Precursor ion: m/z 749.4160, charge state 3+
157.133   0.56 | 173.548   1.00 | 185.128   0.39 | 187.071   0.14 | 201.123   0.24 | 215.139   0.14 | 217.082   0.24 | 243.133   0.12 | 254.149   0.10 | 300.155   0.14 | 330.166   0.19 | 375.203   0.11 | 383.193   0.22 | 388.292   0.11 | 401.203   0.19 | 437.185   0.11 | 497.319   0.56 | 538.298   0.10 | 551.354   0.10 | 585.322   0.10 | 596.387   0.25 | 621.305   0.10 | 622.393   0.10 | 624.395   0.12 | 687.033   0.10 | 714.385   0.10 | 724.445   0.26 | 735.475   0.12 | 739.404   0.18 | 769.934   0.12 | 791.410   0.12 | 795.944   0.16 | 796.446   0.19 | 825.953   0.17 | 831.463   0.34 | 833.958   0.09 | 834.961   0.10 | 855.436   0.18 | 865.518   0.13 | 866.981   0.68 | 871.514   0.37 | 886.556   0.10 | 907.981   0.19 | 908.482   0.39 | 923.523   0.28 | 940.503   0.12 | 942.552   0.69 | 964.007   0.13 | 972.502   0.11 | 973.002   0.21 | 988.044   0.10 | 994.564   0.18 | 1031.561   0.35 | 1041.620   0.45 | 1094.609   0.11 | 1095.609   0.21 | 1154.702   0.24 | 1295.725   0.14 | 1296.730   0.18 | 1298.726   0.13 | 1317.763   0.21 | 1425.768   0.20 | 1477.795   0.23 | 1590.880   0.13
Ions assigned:
- 497.32: y4
- 596.39: y5 +V
- 724.45: y6 +Q
- 871.51: y7 +F
- 942.55: y8 +A
- 1041.62: y9 +V
- 1154.70: y10 +L
- 1317.76: y11 +Y
- 1477.80: y12 +C[+57.0215]
- 739.40: y12++
- 1590.88: y13 +L
- 795.94: y13++
- 831.46: y14++ +A
- 866.98: y15++ +A
- 923.52: y16++ +L
- 988.04: y17++ +E
- 1031.56: y18++ +S
- 185.13: b2 +AL
- 401.20: b4 +SE
- 585.32: b6 +LA
- 254.15: b3-H2O
- 383.19: b4-H2O
- 157.13: a2
- 201.12: internal LS
- 215.14: internal EL-CO
- 217.08: internal SE
- 243.13: internal EL
- 330.17: internal LSE
- 375.20: internal FQV
- 437.19: internal LC[+57.0215]Y
- 796.45: y13++ isotope
Shortlist:
* ALSELAALC[+57.0215]YLVAFQVPRPK (99%)
Modifications: carbamidomethylation on C9
Elemental formula: C104H168N26O27S
Calculated monoisotopic mass: 2245.2293 Da
Backbone bonds with an ion: 15 of 19
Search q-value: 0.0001
Organism: Mus musculus
Measured neutral mass: 2245.226 Da
Residues whose order the peaks leave open: A1-L2, P17-K20

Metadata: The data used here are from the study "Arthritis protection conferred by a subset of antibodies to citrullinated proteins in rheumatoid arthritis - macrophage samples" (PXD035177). The sample originates from Mus musculus. Recorded for this sample: material: macrophage protein extract; treatment: LPS stimulation overnight; dose: 500 ng/ml LPS; extract: immunoprecipitation with biotinylated monoclonal antibody. Protease used: trypsin. The spectra come from Orbitrap Fusion Lumos, and fragmentation was by HCD.